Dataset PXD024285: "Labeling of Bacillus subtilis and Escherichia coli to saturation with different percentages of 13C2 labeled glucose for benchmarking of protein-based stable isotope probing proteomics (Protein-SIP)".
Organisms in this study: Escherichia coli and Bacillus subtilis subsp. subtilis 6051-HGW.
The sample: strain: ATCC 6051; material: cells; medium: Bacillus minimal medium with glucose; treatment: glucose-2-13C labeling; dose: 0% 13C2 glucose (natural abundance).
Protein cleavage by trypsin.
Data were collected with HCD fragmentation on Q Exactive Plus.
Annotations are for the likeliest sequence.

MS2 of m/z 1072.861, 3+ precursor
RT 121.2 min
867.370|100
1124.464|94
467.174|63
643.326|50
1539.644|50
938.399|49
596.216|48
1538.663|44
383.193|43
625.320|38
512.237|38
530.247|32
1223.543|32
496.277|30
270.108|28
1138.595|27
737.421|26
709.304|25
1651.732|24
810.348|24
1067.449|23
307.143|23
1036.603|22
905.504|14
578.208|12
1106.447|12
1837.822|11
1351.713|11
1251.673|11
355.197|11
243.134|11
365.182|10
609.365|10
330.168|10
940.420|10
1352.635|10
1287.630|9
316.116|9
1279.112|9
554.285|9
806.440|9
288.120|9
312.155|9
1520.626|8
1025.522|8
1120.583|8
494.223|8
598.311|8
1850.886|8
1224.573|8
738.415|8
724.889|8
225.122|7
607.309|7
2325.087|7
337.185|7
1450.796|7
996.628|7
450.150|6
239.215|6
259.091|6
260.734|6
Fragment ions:
mz,ion
225.12,int IE-H2O
243.13,int IE
259.09,int EE
270.11,b3-H2O
288.12,b3
307.14,y2
312.16,int SIE-H2O
316.12,int GEE
330.17,int SIE
383.19,b4-H2O
450.15,y3-NH3
467.17,y3
496.28,int PGDLI
512.24,b5-H2O
530.25,b5
578.21,y4-H2O
596.22,y4
609.37,int PGDLIL
625.32,b6-H2O
643.33,b6
709.30,y5
810.35,y6
867.37,y7
938.40,y8
1025.52,b10
1067.45,y9
1106.45,y10-H2O
1120.58,b11-H2O
1124.46,y10
1138.60,b11
1223.54,y11
1251.67,b12
1279.11,y24-NH3++
1287.63,y24++
1520.63,y14-H2O
1538.66,y14
1651.73,y15
1837.82,y17
Candidate sequences:
#1 EASIELPGDLILQSVIGEEVGEAGTLEC[Carbamidomethyl]C[Carbamidomethyl]K - confident, 99%
Modified residues: carbamidomethylation on C28 and carbamidomethylation on C29 | Intensity explained: 78% | Cleavages seen: 19 of 29 | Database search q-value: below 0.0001 | Source protein: N-formyl-4-amino-5-aminomethyl-2-methylpyrimidine deformylase (ylmB, O31724) | Protein's organism: Bacillus subtilis | Measured neutral mass: 3215.561 Da | Residues the ladder does not order: E1-S3, I4-E5, P7-L10, S14-V15, G17-E19, C29-K30